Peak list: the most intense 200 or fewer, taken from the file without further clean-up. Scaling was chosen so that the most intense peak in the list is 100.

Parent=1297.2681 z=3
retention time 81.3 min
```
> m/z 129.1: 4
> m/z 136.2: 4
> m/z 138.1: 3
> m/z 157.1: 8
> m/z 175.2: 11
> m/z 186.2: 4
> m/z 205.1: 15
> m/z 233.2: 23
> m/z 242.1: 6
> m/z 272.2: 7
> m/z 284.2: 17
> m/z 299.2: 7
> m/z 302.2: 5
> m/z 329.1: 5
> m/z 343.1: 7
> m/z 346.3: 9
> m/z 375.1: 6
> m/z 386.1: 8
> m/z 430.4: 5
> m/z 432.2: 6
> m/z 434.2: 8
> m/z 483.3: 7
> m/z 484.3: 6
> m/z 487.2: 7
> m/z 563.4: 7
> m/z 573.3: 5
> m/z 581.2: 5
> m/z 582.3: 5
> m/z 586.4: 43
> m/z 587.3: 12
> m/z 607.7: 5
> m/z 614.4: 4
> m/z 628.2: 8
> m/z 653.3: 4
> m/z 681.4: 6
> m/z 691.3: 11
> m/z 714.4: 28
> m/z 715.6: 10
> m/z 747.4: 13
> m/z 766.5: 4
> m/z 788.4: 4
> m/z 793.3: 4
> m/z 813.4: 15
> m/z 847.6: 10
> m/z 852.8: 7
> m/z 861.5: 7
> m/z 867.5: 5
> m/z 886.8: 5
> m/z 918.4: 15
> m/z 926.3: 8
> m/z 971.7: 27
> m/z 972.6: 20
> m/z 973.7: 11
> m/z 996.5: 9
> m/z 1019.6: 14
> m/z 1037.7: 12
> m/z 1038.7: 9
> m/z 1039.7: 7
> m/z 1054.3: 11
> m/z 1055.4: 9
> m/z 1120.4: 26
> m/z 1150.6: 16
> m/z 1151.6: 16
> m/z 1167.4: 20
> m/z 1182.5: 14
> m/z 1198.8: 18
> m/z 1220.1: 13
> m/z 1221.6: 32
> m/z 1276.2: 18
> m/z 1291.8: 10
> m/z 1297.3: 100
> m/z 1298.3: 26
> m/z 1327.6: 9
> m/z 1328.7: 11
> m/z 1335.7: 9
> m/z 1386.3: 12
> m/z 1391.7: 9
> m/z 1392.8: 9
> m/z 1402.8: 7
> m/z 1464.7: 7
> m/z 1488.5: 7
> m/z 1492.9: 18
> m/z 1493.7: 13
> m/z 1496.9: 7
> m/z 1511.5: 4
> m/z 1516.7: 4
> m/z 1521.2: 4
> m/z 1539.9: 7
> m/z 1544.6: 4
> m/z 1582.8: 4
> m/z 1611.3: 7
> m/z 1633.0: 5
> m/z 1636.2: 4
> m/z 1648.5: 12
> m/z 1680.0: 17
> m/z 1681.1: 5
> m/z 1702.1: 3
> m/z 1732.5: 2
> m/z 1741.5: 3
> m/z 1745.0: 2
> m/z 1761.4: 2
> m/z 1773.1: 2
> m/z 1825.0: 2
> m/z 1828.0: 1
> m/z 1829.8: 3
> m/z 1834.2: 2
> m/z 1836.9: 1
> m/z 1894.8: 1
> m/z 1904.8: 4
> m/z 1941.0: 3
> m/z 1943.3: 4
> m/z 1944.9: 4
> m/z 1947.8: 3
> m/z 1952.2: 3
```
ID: TMIGEPMNFVHLTHIGSGEM(ox)GAGDGLAMTGAVQEQMR
Est. probability: 50%
Close rivals: TMIGEPM(ox)NFVHLTHIGSGEMGAGDGLAMTGAVQEQMR (prob. 35%)
From protein: CDC42 small effector protein 1 (CDC42SE1, Q9NRR8); Protein's organism: Homo sapiens
Assigned peaks, assuming the first:
157.1	y1-18
175.2	y1
205.1	a2
233.2	b2
346.3	b3 or y5^2
434.2	y3
563.4	y4
691.3	y5
861.5	y7
918.4	y8
1019.6	y9
1120.4	b10 or y32^3
1150.6	y10
1182.5	y34^3
1220.1	y35^3
1221.6	y11
1391.7	y13
1392.8	y13+i
1680.0	y32^2
1773.1	y34^2
1829.8	y35^2
1894.8	y36^2

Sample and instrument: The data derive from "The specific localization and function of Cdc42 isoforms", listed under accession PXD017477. Sample: Homo sapiens. Experimental condition: strain: HEK; material: cell lysate; extract: GFP-Trap immunoprecipitation, on-bead trypsin/LysC digest; time: 2 days after transfection. Enzyme: trypsin. The fragmentation method was HCD, and the measurements were made on Orbitrap Fusion. Low-resolution MS/MS; allow 0.5 m/z on fragment masses.